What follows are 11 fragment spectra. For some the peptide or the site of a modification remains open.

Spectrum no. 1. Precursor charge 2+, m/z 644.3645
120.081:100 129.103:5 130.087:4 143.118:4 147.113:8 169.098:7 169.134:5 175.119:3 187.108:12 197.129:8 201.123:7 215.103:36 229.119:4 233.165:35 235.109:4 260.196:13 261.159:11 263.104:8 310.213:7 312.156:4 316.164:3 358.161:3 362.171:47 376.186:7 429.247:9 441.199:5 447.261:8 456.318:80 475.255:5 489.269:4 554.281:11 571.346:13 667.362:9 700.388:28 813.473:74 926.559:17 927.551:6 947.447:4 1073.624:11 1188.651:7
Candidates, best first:
1) VDFILEDPVIK [0.99]
Calculated mass: 1286.7122 Da; Residues the ladder does not order: P8-V9
Fragment annotation:
* 120.081 = immonium F
* 129.103 = y1-18
* 130.087 = y1-17
* 147.113 = y1
* 169.134 = internal PV-28
* 187.108 = a2
* 197.129 = internal PV
* 215.103 = b2
* 233.165 = internal FI-28
* 235.109 = internal DF-28
* 260.196 = y2
* 261.159 = internal FI
* 263.104 = internal DF
* 310.213 = internal PVI
* 312.156 = internal DPV
* 358.161 = internal LED
* 362.171 = b3
* 376.186 = internal DFI
* 441.199 = internal EDPV
* 447.261 = a4
* 456.318 = y4
* 475.255 = b4
* 489.269 = internal DFIL
* 571.346 = y5
* 700.388 = y6
* 813.473 = y7
* 926.559 = y8
* 1073.624 = y9
* 1188.651 = y10

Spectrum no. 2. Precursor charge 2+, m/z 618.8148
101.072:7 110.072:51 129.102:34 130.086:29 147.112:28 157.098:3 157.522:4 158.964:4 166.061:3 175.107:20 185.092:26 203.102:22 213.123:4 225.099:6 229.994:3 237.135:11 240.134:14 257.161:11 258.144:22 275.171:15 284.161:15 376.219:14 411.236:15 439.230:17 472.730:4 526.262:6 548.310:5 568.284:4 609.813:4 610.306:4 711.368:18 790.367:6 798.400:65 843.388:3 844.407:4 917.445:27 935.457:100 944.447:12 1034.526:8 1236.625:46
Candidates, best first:
1) TTVHSYTATQK [0.99]
Calculated mass: 1235.6146 Da; Residues the ladder does not order: Y6-T7
Fragment annotation:
* 101.072 = immonium Q
* 110.072 = immonium H
* 129.102 = y1-18
* 130.086 = y1-17
* 147.112 = y1
* 175.107 = a2
* 185.092 = b2-18
* 203.102 = b2
* 225.099 = internal HS
* 237.135 = internal VH
* 257.161 = y2-18
* 258.144 = y2-17
* 275.171 = y2
* 284.161 = b3-18
* 376.219 = y3
* 411.236 = a4
* 439.230 = b4
* 472.730 = b9-18^2+
* 526.262 = b5
* 568.284 = y10^2+
* 609.813 = parent-18^2+
* 610.306 = parent-17^2+
* 711.368 = y6
* 790.367 = b7
* 798.400 = y7
* 917.445 = y8-18
* 935.457 = y8
* 944.447 = b9-18
* 1034.526 = y9
* 1236.625 = parent

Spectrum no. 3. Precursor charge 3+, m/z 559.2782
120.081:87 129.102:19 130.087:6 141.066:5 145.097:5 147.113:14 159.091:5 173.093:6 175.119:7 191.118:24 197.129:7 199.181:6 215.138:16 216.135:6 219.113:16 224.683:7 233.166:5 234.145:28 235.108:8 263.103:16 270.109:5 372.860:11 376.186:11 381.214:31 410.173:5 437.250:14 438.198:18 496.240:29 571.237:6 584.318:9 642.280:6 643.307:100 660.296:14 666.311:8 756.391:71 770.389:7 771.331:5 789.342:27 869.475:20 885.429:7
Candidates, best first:
1) FATAEGTEILFDFSK [0.99]
Calculated mass: 1674.8141 Da; Residues the ladder does not order: F1-A2, T3-E8
Fragment annotation:
* 120.081 = immonium F
* 129.102 = y1-18
* 130.087 = y1-17
* 145.097 = internal AT-28
* 147.113 = y1
* 173.093 = internal AT
* 191.118 = a2
* 216.135 = y2-18
* 219.113 = b2
* 234.145 = y2
* 235.108 = internal FS
* 263.103 = internal FD
* 376.186 = internal LFD
* 381.214 = y3
* 410.173 = internal FDF
* 496.240 = y4
* 643.307 = y5
* 660.296 = b7-18
* 756.391 = y6
* 789.342 = b8-18
* 869.475 = y7

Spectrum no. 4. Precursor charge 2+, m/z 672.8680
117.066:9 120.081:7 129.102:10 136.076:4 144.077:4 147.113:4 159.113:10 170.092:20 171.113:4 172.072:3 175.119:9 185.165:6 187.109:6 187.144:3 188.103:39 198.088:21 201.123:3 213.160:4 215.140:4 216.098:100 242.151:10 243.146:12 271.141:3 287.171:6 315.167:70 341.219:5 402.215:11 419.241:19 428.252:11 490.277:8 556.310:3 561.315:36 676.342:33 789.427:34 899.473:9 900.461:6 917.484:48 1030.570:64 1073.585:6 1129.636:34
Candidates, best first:
1) [+57.0215]-SAVIQIDAAPFR [0.70]
Fragment annotation:
* 117.066 = a1
* 120.081 = immonium F
* 171.113 = internal AV
* 175.119 = y1
* 185.165 = internal VI-28
* 188.103 = a2
* 198.088 = b2-18
* 213.160 = internal VI
* 216.098 = b2
* 242.151 = internal IQ
* 287.171 = a3
* 315.167 = b3
* 341.219 = internal VIQ
* 402.215 = y3-17
* 419.241 = y3
* 428.252 = b4
* 490.277 = y4
* 556.310 = b5
* 561.315 = y5
* 676.342 = y6
* 789.427 = y7
* 899.473 = y8-18
* 900.461 = y8-17
* 917.484 = y8
* 1030.570 = y9
* 1129.636 = y10

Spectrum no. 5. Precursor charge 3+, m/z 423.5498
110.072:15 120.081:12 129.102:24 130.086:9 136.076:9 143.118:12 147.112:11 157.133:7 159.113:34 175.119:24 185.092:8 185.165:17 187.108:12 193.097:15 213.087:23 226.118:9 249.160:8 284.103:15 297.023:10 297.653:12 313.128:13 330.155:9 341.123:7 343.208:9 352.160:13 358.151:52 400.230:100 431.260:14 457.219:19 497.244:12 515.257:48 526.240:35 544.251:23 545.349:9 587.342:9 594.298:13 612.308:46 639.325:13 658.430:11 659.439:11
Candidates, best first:
1) [+57.0215]-YHVSLPDGPAR [0.50]
2) YH[+57.0215]VSLPDGPAR [0.20]
Positional isomers that this scan does not fully resolve.
Fragment annotation for the leading candidate:
* 110.072 = immonium H
* 136.076 = immonium Y
* 159.113 = internal VS-28
* 175.119 = y1
* 185.092 = internal PD-28
* 187.108 = internal VS
* 193.097 = a1
* 213.087 = internal PD
* 226.118 = internal GPA
* 297.653 = y6-18^2+
* 330.155 = a2
* 343.208 = y3
* 358.151 = b2
* 400.230 = y4
* 457.219 = b3
* 497.244 = y5-18
* 515.257 = y5
* 526.240 = b4-18
* 544.251 = b4
* 594.298 = y6-18
* 612.308 = y6
* 639.325 = b5-18

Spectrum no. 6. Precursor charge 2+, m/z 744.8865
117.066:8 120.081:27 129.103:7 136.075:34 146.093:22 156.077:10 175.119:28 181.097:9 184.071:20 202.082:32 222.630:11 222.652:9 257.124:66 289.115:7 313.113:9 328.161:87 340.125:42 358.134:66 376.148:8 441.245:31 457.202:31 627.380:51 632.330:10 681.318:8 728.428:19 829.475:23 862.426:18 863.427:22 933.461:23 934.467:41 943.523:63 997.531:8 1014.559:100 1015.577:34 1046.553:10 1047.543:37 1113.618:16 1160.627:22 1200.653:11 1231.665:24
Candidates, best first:
1) [+57.0215]-SGSSVANTTPELLR [0.70]
Fragment annotation:
* 117.066 = a1
* 175.119 = y1
* 184.071 = b2-18
* 202.082 = b2
* 289.115 = b3
* 358.134 = b4-18
* 376.148 = b4
* 457.202 = b5-18
* 627.380 = y5
* 728.428 = y6
* 829.475 = y7
* 943.523 = y8
* 997.531 = y9-17
* 1014.559 = y9
* 1113.618 = y10
* 1200.653 = y11

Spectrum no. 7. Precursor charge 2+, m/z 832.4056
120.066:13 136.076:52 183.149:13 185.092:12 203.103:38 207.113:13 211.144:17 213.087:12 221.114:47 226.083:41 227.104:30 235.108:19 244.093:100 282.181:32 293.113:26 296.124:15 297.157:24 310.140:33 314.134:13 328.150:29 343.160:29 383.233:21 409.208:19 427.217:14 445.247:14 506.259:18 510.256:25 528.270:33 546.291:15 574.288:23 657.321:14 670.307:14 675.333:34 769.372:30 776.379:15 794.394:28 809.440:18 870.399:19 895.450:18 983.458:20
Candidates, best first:
1) ENVPETVTPLAYETT [0.99]
Calculated mass: 1662.7988 Da; Residues the ladder does not order: E1-N2, P4-T6, P9-E13
Fragment annotation:
* 120.066 = y1
* 136.076 = immonium Y
* 183.149 = internal PL-28
* 203.103 = y2-18
* 207.113 = internal AY-28
* 211.144 = internal PL
* 221.114 = y2
* 226.083 = b2-18
* 227.104 = internal PE
* 235.108 = internal AY
* 244.093 = b2
* 282.181 = internal PLA
* 293.113 = internal YE
* 310.140 = internal PET-18
* 328.150 = internal PET
* 343.160 = b3
* 383.233 = internal TPLA
* 427.217 = internal VPET
* 445.247 = internal PLAY
* 528.270 = internal PETVT
* 574.288 = internal PLAYE
* 670.307 = b6
* 675.333 = internal PLAYET
* 769.372 = b7
* 776.379 = y7-18
* 794.394 = y7
* 895.450 = y8

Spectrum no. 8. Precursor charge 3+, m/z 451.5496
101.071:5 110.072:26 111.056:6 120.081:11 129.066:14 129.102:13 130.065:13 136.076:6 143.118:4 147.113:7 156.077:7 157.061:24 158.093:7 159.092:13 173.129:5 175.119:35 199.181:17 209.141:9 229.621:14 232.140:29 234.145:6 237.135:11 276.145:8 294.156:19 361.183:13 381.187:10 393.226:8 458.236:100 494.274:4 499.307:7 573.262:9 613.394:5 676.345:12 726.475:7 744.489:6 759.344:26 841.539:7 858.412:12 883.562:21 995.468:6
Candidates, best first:
1) [+57.0215]-GSGVHVWDPEGR [0.75]
Fragment annotation:
* 110.072 = immonium H
* 158.093 = y1-17
* 159.092 = immonium W
* 175.119 = y1
* 209.141 = internal VH-28
* 229.621 = y4^2+
* 232.140 = y2
* 237.135 = internal VH
* 294.156 = internal GVH
* 361.183 = y3
* 381.187 = internal SGVH
* 393.226 = internal GVHV
* 458.236 = y4
* 573.262 = y5
* 759.344 = y6
* 858.412 = y7
* 995.468 = y8

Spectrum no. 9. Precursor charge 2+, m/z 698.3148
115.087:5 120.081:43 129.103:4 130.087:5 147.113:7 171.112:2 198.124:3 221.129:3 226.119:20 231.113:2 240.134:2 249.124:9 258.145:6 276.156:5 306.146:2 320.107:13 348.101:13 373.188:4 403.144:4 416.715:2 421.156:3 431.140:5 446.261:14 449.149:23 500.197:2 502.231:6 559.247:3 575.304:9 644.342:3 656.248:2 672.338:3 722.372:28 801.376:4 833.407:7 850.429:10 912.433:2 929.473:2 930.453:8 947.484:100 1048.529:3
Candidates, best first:
1) C[+39.9949]GFTPQFEGLEK [0.70]
Fragment annotation:
* 120.081 = immonium F
* 129.103 = y1-18
* 130.087 = y1-17
* 147.113 = y1
* 171.112 = internal GL
* 198.124 = internal PQ-28
* 221.129 = internal FT-28
* 226.119 = internal PQ
* 231.113 = internal FT-18
* 249.124 = internal FT
* 258.145 = y2-18
* 276.156 = y2
* 306.146 = internal GFT
* 320.107 = a3
* 348.101 = b3
* 373.188 = internal PQF
* 416.715 = y7-18^2+
* 421.156 = a4
* 431.140 = b4-18
* 446.261 = y4
* 449.149 = b4
* 502.231 = internal PQFE
* 559.247 = internal PQFEG
* 575.304 = y5
* 656.248 = b6-18
* 672.338 = internal PQFEGL
* 722.372 = y6
* 833.407 = y7-17
* 850.429 = y7
* 929.473 = y8-18
* 930.453 = y8-17
* 947.484 = y8
* 1048.529 = y9

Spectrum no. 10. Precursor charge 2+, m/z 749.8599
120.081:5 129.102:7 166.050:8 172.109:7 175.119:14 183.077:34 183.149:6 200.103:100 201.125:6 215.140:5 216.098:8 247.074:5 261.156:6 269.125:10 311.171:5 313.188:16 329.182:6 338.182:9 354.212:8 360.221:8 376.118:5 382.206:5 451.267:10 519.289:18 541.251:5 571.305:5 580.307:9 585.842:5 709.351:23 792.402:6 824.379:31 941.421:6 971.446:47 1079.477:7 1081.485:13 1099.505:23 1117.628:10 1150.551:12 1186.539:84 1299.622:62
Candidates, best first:
1) AQLSQFDEELYR [0.99]
Calculated mass: 1497.7100 Da; Residues the ladder does not order: A1-Q2
Fragment annotation:
* 120.081 = immonium F
* 172.109 = a2
* 175.119 = y1
* 183.077 = b2-17
* 200.103 = b2
* 201.125 = internal LS
* 216.098 = internal SQ
* 311.171 = internal QLS-18
* 313.188 = b3
* 329.182 = internal QLS
* 338.182 = y2
* 382.206 = b4-18
* 451.267 = y3
* 541.251 = y8-18^2+
* 580.307 = y4
* 709.351 = y5
* 824.379 = y6
* 971.446 = y7
* 1099.505 = y8
* 1186.539 = y9
* 1299.622 = y10

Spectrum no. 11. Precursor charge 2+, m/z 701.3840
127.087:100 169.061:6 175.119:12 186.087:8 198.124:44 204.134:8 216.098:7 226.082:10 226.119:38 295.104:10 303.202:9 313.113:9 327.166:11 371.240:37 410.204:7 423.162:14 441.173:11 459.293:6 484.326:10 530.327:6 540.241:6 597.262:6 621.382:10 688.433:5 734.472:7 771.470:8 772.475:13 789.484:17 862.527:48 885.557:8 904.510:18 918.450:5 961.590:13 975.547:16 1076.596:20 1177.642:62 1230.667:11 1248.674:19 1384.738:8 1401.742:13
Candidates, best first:
1) AN[-17.0265]GSQVGALHIPVR [0.65]
Fragment annotation:
* 169.061 = b2
* 175.119 = y1
* 226.082 = b3
* 295.104 = b4-18
* 313.113 = b4
* 371.240 = y3
* 423.162 = b5-18
* 441.173 = b5
* 484.326 = y4
* 540.241 = b6
* 597.262 = b7
* 621.382 = y5
* 734.472 = y6
* 862.527 = y8
* 918.450 = b10
* 961.590 = y9

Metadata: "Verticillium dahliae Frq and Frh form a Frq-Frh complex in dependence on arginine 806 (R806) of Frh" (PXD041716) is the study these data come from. The sample under study is from Verticillium dahliae JR2. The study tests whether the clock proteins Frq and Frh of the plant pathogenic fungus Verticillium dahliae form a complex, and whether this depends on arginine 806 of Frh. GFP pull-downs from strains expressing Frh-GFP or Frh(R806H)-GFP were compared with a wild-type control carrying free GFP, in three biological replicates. Digested with trypsin. The peptides were measured on Q Exactive HF. Charge deconvolution was applied to those fragments whose charge was readable.